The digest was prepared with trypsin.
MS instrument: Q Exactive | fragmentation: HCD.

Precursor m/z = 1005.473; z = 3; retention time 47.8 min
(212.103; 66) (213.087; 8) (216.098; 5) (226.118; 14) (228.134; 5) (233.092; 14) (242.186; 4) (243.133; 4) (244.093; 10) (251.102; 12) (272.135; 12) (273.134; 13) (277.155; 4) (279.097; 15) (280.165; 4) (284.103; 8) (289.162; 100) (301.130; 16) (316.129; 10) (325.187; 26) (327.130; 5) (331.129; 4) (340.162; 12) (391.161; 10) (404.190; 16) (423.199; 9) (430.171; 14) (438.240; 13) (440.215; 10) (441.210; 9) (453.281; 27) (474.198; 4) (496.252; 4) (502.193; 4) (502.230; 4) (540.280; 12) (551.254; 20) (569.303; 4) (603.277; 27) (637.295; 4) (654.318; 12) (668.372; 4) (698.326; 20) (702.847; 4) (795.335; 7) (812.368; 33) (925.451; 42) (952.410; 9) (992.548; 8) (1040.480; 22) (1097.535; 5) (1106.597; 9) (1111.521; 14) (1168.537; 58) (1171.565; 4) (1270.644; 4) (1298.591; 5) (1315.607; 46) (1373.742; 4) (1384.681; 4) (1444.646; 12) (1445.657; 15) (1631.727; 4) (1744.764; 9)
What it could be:
1) YDPNLKPQNTVNWEFGADLNFFDNR (prob. 0.99)
Elemental formula: C137H192N36O42
Bonds covered: 16 of 24
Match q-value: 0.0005
Observed mass: 3013.397 Da
Residues the ladder does not order: Y1-D2, P3-L5, K6-T10, N24-R25
Labelled peaks: internal PN 212.103; internal DP 213.087; internal NT 216.098; internal PQ 226.118; internal NL 228.134; internal LK 242.186; internal GAD 244.093; a2 251.102; y2-NH3 272.135; internal NW-CO 273.134; b2 279.097; y2 289.162; internal NW 301.130; internal WE 316.129; internal PNL 325.187; internal DPN 327.130; internal PQN 340.162; internal FGAD 391.161; y3 404.190; internal NWE 430.171; internal DPNL 440.215; internal PQNT 441.210; internal PNLK 453.281; internal PQNTV 540.280; y4 551.254; b5 603.277; internal PQNTVN 654.318; y5 698.326; y6-NH3 795.335; y6 812.368; y7 925.451; y8 1040.480; y9 1111.521; y10 1168.537; b10 1171.565; b11 1270.644; y11 1315.607; b12 1384.681; y12 1444.646; y12 isotope 1445.657; y14 1744.764